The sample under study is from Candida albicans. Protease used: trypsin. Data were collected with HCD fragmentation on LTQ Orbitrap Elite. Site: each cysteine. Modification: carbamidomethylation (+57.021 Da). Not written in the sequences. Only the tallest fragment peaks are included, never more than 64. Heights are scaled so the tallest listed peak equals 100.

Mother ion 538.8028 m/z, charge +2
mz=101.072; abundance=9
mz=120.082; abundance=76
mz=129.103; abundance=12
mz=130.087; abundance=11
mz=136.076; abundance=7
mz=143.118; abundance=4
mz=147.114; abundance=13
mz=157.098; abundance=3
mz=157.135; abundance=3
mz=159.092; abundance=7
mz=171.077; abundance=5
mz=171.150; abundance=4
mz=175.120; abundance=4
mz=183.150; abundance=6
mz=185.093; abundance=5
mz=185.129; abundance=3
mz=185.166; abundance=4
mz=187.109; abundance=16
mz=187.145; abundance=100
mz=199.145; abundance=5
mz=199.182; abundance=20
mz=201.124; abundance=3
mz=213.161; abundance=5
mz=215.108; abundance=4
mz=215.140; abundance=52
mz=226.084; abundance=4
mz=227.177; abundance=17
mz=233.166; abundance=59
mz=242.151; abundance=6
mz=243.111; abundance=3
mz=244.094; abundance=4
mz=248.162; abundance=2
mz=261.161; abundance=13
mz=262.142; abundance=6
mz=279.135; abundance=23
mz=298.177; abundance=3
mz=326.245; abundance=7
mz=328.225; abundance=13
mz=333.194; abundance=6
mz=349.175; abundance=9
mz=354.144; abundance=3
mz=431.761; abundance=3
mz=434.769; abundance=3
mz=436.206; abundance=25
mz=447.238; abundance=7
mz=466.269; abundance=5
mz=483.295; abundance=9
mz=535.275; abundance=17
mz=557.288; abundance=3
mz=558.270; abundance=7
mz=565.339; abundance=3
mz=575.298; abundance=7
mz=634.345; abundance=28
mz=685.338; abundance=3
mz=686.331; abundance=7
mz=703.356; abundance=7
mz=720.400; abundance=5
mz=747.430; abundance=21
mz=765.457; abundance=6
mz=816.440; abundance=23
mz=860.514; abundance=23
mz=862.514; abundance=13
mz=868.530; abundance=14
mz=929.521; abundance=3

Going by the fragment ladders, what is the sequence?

Precursor record: m/z 538.8028 | charge 2+ | neutral mass 1075.591 Da.

From the C-terminus, the y series, with water plus one proton (19.018) as its origin:
y1 147.114: +128.096 = K
y2 333.194: +186.080 = W
y3 447.238: +114.044 = N
y4 575.298: +128.060 = Q
y5 703.356: +128.058 = Q
y6 816.440: +113.084 = L/I
y7 929.521: +113.081 = L/I
Taking the last y ion from MH+ leaves 147.08 = F

The matching sequence is FILQQNWK, which has a calculated mass of 1075.581 Da. The masses do not tell L from I, so that choice is not read from the ladders.

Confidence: 99%
Annotation: 120.082: imm. F, 233.166: a(2), 816.440: y(6), 261.161: b(2), 147.114: y(1), 129.103: y(1)-H2O, 130.087: y(1)-NH3, 101.072: imm. Q, 483.295: internal ILQQ, 558.270: y(4)-NH3, 447.238: y(3), 686.331: y(5)-NH3, 703.356: y(5), 159.092: imm. W, 575.298: y(4), 333.194: y(2), 929.521: y(7), 557.288: y(4)-H2O
Likely interfering peptide: TLLIVVSSDK/2 at m/z 537.83, with 215.140: b(2), 262.142: y(2), 328.225: b(3), 349.175: y(3), 436.206: y(4), 535.275: y(5), 634.345: y(6), 747.430: y(7), 860.514: y(8)